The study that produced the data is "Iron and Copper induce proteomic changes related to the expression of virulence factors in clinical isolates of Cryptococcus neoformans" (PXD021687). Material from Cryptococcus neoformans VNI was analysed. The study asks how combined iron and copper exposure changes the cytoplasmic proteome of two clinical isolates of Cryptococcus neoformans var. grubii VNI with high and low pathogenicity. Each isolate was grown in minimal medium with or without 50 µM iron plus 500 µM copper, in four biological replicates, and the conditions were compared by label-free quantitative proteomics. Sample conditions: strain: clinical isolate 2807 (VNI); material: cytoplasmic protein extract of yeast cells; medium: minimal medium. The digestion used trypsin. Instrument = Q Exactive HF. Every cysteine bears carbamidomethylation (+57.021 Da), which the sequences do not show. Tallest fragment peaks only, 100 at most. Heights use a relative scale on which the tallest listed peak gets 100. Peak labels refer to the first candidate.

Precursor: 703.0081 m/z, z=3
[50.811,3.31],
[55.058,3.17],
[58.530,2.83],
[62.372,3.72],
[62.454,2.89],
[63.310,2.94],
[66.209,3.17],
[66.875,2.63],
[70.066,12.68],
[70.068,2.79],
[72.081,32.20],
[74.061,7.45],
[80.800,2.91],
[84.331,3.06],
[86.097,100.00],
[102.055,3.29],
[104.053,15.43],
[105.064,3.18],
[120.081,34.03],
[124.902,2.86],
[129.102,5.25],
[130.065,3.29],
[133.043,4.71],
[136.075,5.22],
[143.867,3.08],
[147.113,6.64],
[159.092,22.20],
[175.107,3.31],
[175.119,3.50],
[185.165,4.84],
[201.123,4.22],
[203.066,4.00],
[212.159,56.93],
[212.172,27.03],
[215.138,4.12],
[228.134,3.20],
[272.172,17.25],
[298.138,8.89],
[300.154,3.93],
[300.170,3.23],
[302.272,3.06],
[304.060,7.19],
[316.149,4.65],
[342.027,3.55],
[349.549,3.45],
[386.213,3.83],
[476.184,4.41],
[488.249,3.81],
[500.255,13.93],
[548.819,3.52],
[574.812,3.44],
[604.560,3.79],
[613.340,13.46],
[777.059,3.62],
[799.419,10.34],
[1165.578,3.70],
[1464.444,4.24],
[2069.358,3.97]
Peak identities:
ion	m/z
imm(P)	70.066
imm(T)	74.061
imm(L/I)	86.097
imm(M)	104.053
imm(F)	120.081
imm(C(cam))	133.043
imm(W)	159.092
y1	175.119
internal-SI	201.123
b2	203.066
internal-TL	215.138
internal-IN	228.134
y2	272.172
b3-18	298.138
internal-LW	300.170
b3	316.149
y3	386.213
b4	476.184
internal-PTFAA	488.249
y4	500.255
y5	613.340
y6	799.419
Match: DSICPTFAAMTLWINNPR
Probability: 0.99
Formula: C93H143N25O27S2; Intensity explained: 56%; Backbone bonds with an ion: 9 of 17; Precursor neutral mass: 2106.002 Da